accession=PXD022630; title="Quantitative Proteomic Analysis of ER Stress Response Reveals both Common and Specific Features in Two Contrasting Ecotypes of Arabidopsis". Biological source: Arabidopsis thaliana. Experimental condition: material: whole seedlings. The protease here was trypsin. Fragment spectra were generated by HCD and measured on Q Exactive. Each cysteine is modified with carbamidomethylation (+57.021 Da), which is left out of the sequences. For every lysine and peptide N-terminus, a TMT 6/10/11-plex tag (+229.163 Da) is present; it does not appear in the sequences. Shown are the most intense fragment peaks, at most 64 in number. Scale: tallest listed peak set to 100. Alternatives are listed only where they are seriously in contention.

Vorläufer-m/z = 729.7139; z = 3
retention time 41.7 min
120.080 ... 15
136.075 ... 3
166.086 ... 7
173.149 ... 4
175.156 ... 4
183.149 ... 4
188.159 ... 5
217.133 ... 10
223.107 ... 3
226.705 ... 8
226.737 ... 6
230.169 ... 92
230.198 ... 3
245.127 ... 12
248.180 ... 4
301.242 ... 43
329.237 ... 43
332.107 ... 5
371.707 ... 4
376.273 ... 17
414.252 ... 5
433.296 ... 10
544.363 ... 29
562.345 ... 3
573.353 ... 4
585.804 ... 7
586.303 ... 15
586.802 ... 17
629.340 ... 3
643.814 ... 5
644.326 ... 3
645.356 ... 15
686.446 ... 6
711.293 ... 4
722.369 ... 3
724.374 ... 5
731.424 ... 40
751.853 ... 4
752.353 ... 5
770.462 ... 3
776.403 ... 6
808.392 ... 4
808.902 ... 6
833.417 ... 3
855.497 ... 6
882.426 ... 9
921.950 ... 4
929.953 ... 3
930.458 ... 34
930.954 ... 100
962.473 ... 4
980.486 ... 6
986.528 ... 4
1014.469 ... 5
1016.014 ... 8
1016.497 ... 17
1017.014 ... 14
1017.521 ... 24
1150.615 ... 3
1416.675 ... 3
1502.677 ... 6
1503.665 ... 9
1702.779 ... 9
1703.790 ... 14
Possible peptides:
1. VPFISEDIALECEGK plus a sodium ion in place of a proton (+21.982 Da), site not determined	0.90
Source protein: Photosystem I reaction center subunit N, chloroplastic (PSAN, P49107)
Location: 144-158
Organism: Arabidopsis thaliana
Fragment assignments: 376.273: y1, 433.296: y2, 562.345: y3, 722.369: y4, 585.804: y8++, 929.953: y14++, 329.237: b1, 573.353: b3, 686.446: b4, 1017.521: b7, 301.242: a1, 332.107: int. SED, 120.080: F immonium, 230.169: tag ion